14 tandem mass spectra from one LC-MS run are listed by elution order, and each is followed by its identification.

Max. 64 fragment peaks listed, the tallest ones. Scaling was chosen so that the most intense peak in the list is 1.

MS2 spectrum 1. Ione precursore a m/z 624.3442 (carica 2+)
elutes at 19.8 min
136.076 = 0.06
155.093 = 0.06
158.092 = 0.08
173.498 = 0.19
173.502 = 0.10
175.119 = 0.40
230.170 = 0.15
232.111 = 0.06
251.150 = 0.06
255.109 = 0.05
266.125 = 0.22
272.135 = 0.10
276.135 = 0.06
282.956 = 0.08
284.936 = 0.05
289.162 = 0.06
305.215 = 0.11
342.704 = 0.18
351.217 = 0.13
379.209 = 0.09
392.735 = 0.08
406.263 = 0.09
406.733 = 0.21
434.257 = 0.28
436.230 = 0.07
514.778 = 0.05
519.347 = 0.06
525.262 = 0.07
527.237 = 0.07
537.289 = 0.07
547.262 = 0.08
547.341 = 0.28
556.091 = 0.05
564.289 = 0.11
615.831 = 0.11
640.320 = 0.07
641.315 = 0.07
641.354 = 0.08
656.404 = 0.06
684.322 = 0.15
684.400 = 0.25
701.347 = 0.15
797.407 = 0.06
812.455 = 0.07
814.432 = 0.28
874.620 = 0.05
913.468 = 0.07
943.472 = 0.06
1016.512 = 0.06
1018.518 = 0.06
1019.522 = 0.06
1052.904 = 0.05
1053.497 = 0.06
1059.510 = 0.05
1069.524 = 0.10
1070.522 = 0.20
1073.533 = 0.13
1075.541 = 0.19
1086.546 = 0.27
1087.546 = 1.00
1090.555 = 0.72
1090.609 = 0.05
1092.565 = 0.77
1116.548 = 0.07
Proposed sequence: [+304.2071]-EIHQFNR
Reliability: high, 99%
Labelled peaks: 158.092: y1-NH3+, 175.119: y1+, 272.135: y2-NH3+, 289.162: y2+, 305.215: whole tag, 379.209: int IHQ, 406.263: a1+, 406.733: b4++, 434.257: b1+, 436.230: y3+, 519.347: a2+, 527.237: int HQFN, 537.289: b6++, 547.262: y4-NH3+, 547.341: b2+, 564.289: y4+, 615.831: prec-NH3++, 656.404: a3+, 684.322: y5-NH3+, 684.400: b3+, 701.347: y5+, 797.407: y6-NH3+, 812.455: b4+, 814.432: y6+

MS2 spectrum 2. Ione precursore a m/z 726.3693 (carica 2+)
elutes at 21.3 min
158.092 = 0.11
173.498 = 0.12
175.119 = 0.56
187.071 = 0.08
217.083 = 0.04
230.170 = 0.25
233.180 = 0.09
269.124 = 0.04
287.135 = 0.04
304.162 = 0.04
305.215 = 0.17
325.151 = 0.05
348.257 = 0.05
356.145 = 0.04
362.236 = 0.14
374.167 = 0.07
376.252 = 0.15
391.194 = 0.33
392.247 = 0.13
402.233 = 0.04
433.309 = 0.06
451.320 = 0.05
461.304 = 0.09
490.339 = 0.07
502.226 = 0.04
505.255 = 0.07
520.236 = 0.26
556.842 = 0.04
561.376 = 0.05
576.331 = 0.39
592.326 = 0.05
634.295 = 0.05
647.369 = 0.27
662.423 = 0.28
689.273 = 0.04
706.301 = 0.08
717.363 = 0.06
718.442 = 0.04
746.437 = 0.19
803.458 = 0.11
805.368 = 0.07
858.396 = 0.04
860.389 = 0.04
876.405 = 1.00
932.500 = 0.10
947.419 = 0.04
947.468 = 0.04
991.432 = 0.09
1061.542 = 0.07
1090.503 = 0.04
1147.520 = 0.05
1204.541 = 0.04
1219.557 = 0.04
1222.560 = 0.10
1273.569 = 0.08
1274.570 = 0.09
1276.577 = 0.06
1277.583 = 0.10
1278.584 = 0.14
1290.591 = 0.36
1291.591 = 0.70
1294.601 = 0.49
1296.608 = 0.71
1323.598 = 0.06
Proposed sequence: [+304.2071]-GVDAVGEESER
Reliability: high, 99%
Labelled peaks: 158.092: y1-NH3+, 175.119: y1+, 187.071: int DA, 217.083: int ES, 287.135: y2-NH3+, 304.162: y2+, 305.215: whole tag, 362.236: b1+, 374.167: y3-NH3+, 391.194: y3+, 433.309: a2+, 461.304: b2+, 502.226: y4-H2O+, 520.236: y4+, 576.331: b3+, 647.369: b4+, 689.273: y6-NH3+, 706.301: y6+, 717.363: prec-H2O++, 718.442: a5+, 746.437: b5+, 803.458: b6+, 805.368: y7+, 858.396: y8-H2O+, 876.405: y8+, 932.500: b7+, 991.432: y9+, 1061.542: b8+, 1090.503: y10+

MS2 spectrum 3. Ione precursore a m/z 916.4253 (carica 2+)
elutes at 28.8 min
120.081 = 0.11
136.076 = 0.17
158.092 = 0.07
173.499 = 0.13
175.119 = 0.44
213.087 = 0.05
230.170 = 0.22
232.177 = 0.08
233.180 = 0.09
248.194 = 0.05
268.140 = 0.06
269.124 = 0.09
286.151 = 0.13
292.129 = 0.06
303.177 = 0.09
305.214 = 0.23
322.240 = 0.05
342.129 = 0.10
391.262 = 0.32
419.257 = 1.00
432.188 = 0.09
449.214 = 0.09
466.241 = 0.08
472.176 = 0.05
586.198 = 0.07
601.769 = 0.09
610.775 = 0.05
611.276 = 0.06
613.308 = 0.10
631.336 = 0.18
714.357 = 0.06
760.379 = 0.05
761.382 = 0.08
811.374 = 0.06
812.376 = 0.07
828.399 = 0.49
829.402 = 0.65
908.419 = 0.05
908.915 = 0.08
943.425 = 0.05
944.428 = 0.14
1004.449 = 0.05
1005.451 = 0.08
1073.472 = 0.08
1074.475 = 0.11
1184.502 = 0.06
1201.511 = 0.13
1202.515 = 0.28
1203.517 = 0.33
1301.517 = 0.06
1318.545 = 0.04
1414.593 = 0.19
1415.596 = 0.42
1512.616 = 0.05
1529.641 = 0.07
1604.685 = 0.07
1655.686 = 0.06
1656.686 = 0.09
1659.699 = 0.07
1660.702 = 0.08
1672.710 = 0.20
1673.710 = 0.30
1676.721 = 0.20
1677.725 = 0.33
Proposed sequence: [+304.2071]-NPDEEDNTFYQR
Reliability: high, 99%
Labelled peaks: 120.081: imm. F, 136.076: imm. Y, 158.092: y1-NH3+, 175.119: y1+, 213.087: int PD, 286.151: y2-NH3+, 292.129: int YQ, 303.177: y2+, 305.214: whole tag, 342.129: int PDE, 391.262: a1+, 419.257: b1+, 449.214: y3-NH3+, 466.241: y3+, 586.198: int PDEED, 613.308: y4+, 631.336: b3+, 714.357: y5+, 760.379: b4+, 811.374: y6-NH3+, 828.399: y6+, 943.425: y7+, 1004.449: b6+, 1201.511: y9+, 1202.515: b8-NH3+, 1203.517: b8-NH3+ 13C

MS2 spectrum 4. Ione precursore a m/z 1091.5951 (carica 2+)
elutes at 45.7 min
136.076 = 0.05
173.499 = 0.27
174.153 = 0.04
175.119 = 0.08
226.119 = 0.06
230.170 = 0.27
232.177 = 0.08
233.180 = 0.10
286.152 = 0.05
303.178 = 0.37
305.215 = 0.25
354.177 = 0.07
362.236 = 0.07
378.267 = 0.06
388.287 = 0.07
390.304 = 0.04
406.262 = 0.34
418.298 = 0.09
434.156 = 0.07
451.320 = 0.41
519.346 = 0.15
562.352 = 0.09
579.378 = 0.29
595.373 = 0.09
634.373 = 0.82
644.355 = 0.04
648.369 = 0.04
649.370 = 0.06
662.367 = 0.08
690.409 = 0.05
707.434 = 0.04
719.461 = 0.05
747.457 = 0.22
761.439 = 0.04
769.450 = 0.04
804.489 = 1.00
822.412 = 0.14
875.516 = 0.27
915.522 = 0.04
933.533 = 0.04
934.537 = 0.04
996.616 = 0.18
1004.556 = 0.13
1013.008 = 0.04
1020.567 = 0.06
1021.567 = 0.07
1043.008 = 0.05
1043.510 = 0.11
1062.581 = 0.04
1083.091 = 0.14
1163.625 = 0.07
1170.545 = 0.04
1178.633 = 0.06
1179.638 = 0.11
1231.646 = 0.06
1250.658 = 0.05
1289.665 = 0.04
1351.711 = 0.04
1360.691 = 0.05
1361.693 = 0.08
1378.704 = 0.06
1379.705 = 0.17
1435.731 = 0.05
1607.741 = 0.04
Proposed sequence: [+304.2071]-TLDLQEGTSEPQQK[+304.2071]
Reliability: high, 99%
Labelled peaks: 226.119: int PQ, 305.215: whole tag, 354.177: int PQQ, 378.267: a1+, 406.262: b1+, 451.320: y1+, 519.346: b2+, 562.352: y2-NH3+, 579.378: y2+, 634.373: b3+, 690.409: y3-NH3+, 707.434: y3+, 719.461: a4+, 747.457: b4+, 804.489: y4+, 875.516: b5+, 915.522: y5-H2O+, 933.533: y5+, 934.537: y5+ 13C, 1004.556: b6+, 1020.567: y6+, 1021.567: y6+ 13C, 1083.091: prec-NH3++, 1178.633: y8+, 1231.646: b9-H2O+, 1289.665: y9-H2O+, 1360.691: b10-H2O+, 1378.704: b10+, 1435.731: y10+

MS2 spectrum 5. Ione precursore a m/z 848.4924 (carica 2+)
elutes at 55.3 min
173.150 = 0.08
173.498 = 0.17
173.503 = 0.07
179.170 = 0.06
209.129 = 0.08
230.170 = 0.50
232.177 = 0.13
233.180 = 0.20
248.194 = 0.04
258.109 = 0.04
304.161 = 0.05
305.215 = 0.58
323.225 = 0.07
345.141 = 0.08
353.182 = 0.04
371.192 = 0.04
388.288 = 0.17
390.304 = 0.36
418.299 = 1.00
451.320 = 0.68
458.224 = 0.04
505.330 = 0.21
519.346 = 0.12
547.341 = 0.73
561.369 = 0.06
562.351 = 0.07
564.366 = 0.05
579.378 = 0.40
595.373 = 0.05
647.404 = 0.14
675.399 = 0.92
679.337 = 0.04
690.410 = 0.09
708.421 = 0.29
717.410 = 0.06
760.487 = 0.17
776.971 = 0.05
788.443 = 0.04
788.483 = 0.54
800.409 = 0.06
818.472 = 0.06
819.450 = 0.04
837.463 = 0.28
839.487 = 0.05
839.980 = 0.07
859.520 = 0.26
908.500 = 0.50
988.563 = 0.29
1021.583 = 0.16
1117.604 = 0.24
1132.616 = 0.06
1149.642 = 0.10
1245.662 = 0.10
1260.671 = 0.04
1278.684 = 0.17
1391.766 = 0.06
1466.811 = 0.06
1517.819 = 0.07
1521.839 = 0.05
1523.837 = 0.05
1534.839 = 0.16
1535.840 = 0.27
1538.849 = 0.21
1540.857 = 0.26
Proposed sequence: [+304.2071]-LEQIAEEQK[+304.2071]
Reliability: high, 99%
Labelled peaks: 258.109: int EQ, 305.215: whole tag, 353.182: int EQI-H2O, 371.192: int EQI, 390.304: a1+, 418.299: b1+, 451.320: y1+, 519.346: a2+, 547.341: b2+, 561.369: y2-H2O+, 562.351: y2-NH3+, 579.378: y2+, 647.404: a3+, 675.399: b3+, 690.410: y3-H2O+, 708.421: y3+, 760.487: a4+, 788.483: b4+, 819.450: y4-H2O+, 837.463: y4+, 839.487: prec-H2O++, 839.980: prec-NH3++, 859.520: b5+, 908.500: y5+, 988.563: b6+, 1021.583: y6+, 1117.604: b7+, 1132.616: y7-NH3+, 1149.642: y7+, 1245.662: b8+, 1260.671: y8-H2O+, 1278.684: y8+

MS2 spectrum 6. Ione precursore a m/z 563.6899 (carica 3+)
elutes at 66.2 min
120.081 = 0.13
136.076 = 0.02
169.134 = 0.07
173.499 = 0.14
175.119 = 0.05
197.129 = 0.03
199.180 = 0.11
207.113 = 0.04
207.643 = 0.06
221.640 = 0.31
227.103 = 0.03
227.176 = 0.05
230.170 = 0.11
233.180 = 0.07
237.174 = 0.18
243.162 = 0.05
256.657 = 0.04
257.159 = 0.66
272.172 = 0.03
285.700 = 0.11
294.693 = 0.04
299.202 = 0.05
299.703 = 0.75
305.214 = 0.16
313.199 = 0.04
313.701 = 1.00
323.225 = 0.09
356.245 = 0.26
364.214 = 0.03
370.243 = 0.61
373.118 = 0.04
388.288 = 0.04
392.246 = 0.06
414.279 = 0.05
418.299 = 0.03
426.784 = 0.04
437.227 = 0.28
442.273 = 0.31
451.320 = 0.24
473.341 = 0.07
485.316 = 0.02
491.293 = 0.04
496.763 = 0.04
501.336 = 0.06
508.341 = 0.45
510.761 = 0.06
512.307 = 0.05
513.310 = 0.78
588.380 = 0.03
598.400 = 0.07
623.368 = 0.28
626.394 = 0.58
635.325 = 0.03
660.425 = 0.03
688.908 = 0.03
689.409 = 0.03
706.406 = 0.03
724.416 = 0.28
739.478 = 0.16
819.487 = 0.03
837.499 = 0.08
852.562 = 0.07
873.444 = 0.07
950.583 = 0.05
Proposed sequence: [+304.2071]-HAIILLTDGK[+304.2071]
Reliability: high, 99%
Labelled peaks: 199.180: int II-CO, 221.640: b1++, 227.176: int II, 257.159: b2++, 305.214: whole tag, 313.701: b3++, 370.243: b4++, 414.279: a1+, 426.784: b5++, 442.273: b1+, 451.320: y1+, 485.316: a2+, 508.341: y2+, 513.310: b2+, 598.400: a3+, 623.368: y3+, 626.394: b3+, 706.406: y4-H2O+, 724.416: y4+, 739.478: b4+, 819.487: y5-H2O+, 837.499: y5+, 852.562: b5+, 950.583: y6+

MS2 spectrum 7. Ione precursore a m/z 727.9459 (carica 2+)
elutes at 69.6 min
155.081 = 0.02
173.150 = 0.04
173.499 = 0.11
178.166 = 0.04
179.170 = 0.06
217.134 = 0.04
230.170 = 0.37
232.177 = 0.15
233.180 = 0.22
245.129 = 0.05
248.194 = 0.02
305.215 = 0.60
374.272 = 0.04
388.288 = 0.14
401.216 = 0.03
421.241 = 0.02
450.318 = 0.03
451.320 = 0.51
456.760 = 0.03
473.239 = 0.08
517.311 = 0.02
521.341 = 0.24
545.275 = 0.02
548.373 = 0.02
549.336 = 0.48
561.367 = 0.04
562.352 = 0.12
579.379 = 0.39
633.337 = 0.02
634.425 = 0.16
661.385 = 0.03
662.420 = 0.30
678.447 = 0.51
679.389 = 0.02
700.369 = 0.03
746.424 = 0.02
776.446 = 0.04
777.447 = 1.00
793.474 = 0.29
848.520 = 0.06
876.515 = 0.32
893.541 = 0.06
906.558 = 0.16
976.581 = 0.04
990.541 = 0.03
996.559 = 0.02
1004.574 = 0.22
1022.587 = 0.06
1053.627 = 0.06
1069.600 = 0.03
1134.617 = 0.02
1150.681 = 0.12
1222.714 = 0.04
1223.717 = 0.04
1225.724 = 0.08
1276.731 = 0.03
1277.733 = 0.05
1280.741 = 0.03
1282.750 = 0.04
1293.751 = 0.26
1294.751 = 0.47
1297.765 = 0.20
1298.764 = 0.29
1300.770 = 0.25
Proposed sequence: [+304.2071]-PFLDVQK[+304.2071]
Reliability: high, 99%
Labelled peaks: 305.215: whole tag, 374.272: a1+, 451.320: y1+, 521.341: a2+, 549.336: b2+, 561.367: y2-H2O+, 562.352: y2-NH3+, 579.379: y2+, 634.425: a3+, 662.420: b3+, 678.447: y3+, 776.446: y4-NH3+, 777.447: b4+, 793.474: y4+, 848.520: a5+, 876.515: b5+, 906.558: y5+, 976.581: a6+, 1004.574: b6+, 1053.627: y6+

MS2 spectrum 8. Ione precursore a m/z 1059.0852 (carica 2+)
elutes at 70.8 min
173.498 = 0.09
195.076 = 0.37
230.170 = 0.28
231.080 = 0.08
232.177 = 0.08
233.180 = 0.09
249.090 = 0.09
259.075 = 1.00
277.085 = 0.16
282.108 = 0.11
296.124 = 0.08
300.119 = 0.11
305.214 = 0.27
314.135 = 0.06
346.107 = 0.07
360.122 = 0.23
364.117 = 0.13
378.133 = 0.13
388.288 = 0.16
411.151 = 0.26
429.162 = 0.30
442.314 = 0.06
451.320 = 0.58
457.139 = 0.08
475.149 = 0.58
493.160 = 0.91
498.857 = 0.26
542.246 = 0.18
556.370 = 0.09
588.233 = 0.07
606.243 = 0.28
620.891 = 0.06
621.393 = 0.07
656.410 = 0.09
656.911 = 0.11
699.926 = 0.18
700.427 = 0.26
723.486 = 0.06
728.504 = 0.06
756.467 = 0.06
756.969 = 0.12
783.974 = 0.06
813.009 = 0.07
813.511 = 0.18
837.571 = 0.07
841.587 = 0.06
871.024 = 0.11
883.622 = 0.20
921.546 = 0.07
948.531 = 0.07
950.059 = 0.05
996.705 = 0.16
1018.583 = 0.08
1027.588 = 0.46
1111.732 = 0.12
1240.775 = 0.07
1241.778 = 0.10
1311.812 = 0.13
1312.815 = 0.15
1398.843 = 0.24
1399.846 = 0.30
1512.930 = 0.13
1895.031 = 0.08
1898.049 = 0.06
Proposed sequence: [+42.0106]-SM[+15.9949]TDLLSAEDIK[+304.2071]K[+304.2071]
Reliability: high, 99%
Labelled peaks: 249.090: a2+, 259.075: b2-H2O+, 277.085: b2+, 305.214: whole tag, 314.135: b3-CH4SO+, 346.107: int M[+15.9949]TD-H2O, 360.122: b3-H2O+, 364.117: int M[+15.9949]TD, 378.133: b3+, 429.162: b4-CH4SO+, 451.320: y1+, 475.149: b4-H2O+, 493.160: b4+, 542.246: b5-CH4SO+, 588.233: b5-H2O+, 606.243: b5+, 656.410: y6++, 656.911: y6++ 13C, 699.926: y7++, 700.427: y7++ 13C, 756.467: y8++, 813.009: y9++, 883.622: y2+, 996.705: y3+, 1111.732: y4+, 1240.775: y5+, 1241.778: y5+ 13C, 1311.812: y6+, 1312.815: y6+ 13C, 1398.843: y7+, 1399.846: y7+ 13C

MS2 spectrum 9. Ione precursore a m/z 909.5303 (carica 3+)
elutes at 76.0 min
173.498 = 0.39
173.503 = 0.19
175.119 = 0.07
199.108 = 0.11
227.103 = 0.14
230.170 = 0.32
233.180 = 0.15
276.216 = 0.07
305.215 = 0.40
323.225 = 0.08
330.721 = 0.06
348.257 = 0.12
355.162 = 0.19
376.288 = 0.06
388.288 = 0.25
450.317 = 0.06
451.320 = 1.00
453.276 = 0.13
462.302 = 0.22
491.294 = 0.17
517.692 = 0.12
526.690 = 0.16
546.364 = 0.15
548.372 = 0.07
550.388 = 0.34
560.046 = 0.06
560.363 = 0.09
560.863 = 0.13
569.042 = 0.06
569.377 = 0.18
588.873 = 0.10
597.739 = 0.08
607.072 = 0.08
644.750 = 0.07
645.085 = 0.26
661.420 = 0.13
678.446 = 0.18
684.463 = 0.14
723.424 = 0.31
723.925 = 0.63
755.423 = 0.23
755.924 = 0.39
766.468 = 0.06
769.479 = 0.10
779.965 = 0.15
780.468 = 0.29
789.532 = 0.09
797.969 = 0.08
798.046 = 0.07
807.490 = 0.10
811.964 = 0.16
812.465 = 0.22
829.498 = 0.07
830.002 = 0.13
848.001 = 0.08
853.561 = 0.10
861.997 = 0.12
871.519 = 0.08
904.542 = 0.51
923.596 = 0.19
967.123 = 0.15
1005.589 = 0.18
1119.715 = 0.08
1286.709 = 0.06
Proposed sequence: [+304.2071]-WK[+304.2071]PVGM[+15.9949]ADLVTPEQVK[+304.2071]
Reliability: high, 99%
Labelled peaks: 305.215: whole tag, 355.162: int PEQ, 451.320: y1+, 462.302: b2++, 491.294: b1+, 550.388: y2+, 560.363: b4++, 588.873: b5++, 661.420: y3-NH3+, 678.446: y3+, 755.423: b8++, 755.924: b8++ 13C, 807.490: y4+, 811.964: b9++, 812.465: b9++ 13C, 904.542: y5+, 923.596: b2+, 1005.589: y6+, 1119.715: b4+

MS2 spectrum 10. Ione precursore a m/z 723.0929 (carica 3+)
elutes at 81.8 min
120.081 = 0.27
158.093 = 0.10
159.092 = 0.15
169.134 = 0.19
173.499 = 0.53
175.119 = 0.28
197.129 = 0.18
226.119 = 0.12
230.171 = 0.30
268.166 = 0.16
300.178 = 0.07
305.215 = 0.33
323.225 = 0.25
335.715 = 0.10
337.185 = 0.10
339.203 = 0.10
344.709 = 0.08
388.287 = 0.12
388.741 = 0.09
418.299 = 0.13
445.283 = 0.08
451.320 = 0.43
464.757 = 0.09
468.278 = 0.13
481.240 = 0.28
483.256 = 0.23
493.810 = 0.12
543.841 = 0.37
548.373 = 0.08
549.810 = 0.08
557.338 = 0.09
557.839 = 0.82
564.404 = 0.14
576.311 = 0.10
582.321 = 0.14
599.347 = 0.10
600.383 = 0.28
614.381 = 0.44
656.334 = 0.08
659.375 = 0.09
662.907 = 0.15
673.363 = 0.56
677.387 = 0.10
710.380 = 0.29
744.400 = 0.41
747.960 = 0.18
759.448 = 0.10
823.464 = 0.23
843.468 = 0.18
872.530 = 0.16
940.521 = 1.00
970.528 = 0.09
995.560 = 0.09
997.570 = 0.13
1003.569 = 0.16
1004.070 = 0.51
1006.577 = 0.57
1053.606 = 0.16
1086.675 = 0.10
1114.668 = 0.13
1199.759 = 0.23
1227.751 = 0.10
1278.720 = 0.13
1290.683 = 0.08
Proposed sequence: [+304.2071]-FRPALPQLPVAPASAATR
Reliability: high, 99%
Labelled peaks: 120.081: imm. F, 158.093: y1-NH3+, 169.134: int PV-CO, 175.119: y1+, 197.129: int PV, 226.119: int PQ, 268.166: int PVA, 305.215: whole tag, 337.185: y7++, 339.203: int LPQ, 344.709: b3-NH3++, 388.741: b4++, 445.283: b5++, 493.810: b6++, 557.839: b7++, 576.311: y6+, 614.381: b8++, 656.334: y7-NH3+, 662.907: b9++, 673.363: y7+, 744.400: y8+, 747.960: b11++, 759.448: b4-NH3+, 843.468: y9+, 872.530: b5-NH3+, 940.521: y10+, 1053.606: y11+, 1086.675: a7+, 1114.668: b7+, 1199.759: a8+, 1227.751: b8+, 1278.720: y13+

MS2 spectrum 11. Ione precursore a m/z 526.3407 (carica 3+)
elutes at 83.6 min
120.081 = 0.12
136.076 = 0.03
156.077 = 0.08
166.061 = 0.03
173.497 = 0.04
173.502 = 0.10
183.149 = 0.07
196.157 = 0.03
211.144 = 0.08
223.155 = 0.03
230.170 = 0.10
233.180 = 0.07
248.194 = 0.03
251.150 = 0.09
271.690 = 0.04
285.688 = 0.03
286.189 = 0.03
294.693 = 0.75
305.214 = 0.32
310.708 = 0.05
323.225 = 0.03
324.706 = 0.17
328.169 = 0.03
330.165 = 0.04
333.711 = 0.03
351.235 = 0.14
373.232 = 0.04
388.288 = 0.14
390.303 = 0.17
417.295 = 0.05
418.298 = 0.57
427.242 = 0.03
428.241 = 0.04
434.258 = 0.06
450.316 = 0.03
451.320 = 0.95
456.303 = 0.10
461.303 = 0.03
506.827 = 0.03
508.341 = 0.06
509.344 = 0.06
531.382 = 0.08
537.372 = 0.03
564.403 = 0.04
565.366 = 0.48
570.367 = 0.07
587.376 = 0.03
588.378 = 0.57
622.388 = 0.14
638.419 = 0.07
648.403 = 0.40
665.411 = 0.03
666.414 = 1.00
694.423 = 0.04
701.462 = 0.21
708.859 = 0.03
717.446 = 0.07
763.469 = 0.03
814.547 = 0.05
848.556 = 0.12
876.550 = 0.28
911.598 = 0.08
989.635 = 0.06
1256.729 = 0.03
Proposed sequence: [+304.2071]-IFTPLLHK[+304.2071]
Reliability: high, 99%
Labelled peaks: 120.081: imm. F, 183.149: int PL-CO, 211.144: int PL, 223.155: int LH-CO, 251.150: int LH, 294.693: y2++, 305.214: whole tag, 351.235: y3++, 390.303: a1+, 418.298: b1+, 451.320: y1+, 456.303: y5++, 506.827: y6++, 537.372: a2+, 565.366: b2+, 570.367: y2-H2O+, 588.378: y2+, 638.419: a3+, 648.403: b3-H2O+, 666.414: b3+, 701.462: y3+, 763.469: b4+, 814.547: y4+, 848.556: a5+, 876.550: b5+, 911.598: y5+, 989.635: b6+

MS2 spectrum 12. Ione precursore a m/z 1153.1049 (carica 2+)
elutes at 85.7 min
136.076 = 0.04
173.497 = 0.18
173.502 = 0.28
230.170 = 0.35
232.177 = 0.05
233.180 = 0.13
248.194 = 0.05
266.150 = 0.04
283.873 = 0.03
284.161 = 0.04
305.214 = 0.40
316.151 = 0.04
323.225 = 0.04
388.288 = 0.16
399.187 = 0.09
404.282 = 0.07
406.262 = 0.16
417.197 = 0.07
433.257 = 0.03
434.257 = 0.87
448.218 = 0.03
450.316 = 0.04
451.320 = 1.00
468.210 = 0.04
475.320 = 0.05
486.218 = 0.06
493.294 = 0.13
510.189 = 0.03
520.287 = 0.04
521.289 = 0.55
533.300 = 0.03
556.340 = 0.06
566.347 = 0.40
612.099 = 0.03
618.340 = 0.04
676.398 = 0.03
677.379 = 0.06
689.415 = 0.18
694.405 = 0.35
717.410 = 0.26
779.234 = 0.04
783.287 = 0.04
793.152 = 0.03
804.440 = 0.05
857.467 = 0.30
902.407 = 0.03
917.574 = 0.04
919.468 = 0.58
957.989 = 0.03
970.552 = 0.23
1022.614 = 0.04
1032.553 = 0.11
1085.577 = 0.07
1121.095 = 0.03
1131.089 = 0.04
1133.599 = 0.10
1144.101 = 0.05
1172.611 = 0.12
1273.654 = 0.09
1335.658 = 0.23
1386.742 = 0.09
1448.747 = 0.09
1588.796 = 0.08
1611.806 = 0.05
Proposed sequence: [+304.2071]-ESPVSDLTSDLYQDK[+304.2071]
Reliability: high, 99%
Labelled peaks: 136.076: imm. Y, 266.150: int SPV-H2O, 284.161: int SPV, 305.214: whole tag, 316.151: int SDL, 399.187: int PVSD, 406.262: a1+, 417.197: int SDLT, 434.257: b1+, 451.320: y1+, 493.294: a2+, 521.289: b2+, 566.347: y2+, 618.340: b3+, 676.398: y3-H2O+, 677.379: y3-NH3+, 689.415: a4+, 694.405: y3+, 717.410: b4+, 804.440: b5+, 857.467: y4+, 919.468: b6+, 970.552: y5+, 1032.553: b7+, 1085.577: y6+, 1133.599: b8+, 1144.101: prec-H2O++, 1172.611: y7+, 1273.654: y8+, 1335.658: b10+, 1386.742: y9+, 1448.747: b11+, 1588.796: y11+, 1611.806: b12+

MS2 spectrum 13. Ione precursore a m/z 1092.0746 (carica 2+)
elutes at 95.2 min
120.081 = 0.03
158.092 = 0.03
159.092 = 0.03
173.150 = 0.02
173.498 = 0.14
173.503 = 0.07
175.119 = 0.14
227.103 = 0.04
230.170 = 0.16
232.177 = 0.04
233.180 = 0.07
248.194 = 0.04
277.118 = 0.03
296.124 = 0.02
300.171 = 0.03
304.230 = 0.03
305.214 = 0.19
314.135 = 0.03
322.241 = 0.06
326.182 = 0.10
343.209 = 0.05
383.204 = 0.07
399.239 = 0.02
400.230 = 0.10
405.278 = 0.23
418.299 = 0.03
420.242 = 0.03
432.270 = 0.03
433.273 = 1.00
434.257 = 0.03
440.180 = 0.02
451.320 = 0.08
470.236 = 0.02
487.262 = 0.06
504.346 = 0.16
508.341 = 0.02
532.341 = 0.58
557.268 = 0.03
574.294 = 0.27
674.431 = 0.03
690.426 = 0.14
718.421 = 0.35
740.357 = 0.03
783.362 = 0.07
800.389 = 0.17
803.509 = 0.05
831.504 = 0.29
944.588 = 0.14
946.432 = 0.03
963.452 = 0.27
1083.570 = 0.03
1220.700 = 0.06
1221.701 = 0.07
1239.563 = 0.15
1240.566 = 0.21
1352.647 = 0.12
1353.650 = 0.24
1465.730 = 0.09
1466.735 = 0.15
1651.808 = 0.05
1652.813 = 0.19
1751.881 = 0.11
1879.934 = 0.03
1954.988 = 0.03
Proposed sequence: [+304.2071]-QVWLLFEYPESSGPAR
Reliability: high, 99%
Labelled peaks: 120.081: imm. F, 158.092: y1-NH3+, 159.092: imm. W, 175.119: y1+, 227.103: int PE, 277.118: int FE, 296.124: int PES-H2O, 300.171: int WL, 305.214: whole tag, 314.135: int PES, 326.182: y3-NH3+, 343.209: y3+, 383.204: y4-NH3+, 399.239: int VWL, 400.230: y4+, 405.278: a1+, 433.273: b1+, 440.180: int FEY, 470.236: y5-NH3+, 487.262: y5+, 504.346: a2+, 532.341: b2+, 557.268: y6-NH3+, 574.294: y6+, 690.426: a3+, 718.421: b3+, 783.362: y8-NH3+, 800.389: y8+, 803.509: a4+, 831.504: b4+, 944.588: b5+, 946.432: y9-NH3+, 963.452: y9+, 1083.570: prec-NH3++, 1220.700: b7+, 1221.701: b7+ 13C, 1239.563: y11+, 1240.566: y11+ 13C, 1352.647: y12+, 1465.730: y13+, 1466.735: y13+ 13C, 1651.808: y14+

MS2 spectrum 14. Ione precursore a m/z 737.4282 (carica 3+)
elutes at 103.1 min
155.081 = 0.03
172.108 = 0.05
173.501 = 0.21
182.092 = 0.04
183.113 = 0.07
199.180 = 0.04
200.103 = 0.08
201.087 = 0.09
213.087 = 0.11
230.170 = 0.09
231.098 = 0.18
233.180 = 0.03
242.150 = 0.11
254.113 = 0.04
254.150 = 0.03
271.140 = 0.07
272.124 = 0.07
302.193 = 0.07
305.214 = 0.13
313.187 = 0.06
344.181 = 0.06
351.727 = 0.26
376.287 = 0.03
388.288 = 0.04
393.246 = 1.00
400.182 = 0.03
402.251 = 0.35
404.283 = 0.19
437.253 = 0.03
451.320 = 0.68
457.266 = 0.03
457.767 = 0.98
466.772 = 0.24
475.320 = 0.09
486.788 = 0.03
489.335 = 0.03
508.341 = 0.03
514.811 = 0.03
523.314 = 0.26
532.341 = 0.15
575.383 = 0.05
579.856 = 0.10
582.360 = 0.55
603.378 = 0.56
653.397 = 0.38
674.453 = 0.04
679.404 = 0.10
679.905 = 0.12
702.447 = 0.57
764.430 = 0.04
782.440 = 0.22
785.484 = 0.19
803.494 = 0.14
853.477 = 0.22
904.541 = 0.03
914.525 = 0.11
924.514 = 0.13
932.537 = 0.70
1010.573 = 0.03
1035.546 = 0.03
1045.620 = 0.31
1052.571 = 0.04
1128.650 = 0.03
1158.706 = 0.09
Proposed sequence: [+304.2071]-VAGAVTELIQAAEAMK[+304.2071]
Reliability: high, 99%
Labelled peaks: 172.108: int QA-CO, 200.103: int QA, 201.087: int AE, 213.087: int TE-H2O, 231.098: int TE, 242.150: int IQ, 254.113: int AAE-H2O, 271.140: int QAA, 272.124: int AAE, 305.214: whole tag, 313.187: int IQA, 344.181: int TEL, 376.287: a1+, 400.182: int QAAE, 404.283: b1+, 451.320: y1+, 457.266: int TELI, 475.320: b2+, 532.341: b3+, 575.383: a4+, 582.360: y2+, 603.378: b4+, 653.397: y3+, 674.453: a5+, 702.447: b5+, 764.430: y4-H2O+, 782.440: y4+, 785.484: b6-H2O+, 803.494: b6+, 853.477: y5+, 904.541: a7+, 914.525: b7-H2O+, 924.514: y6+, 932.537: b7+, 1035.546: y7-NH3+, 1045.620: b8+, 1052.571: y7+, 1158.706: b9+

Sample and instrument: The biological source of the sample is Rattus norvegicus. Experimental condition: material: whole brain. Digested with trypsin. Mass spectrometer: Orbitrap Fusion. Fragmentation method: HCD.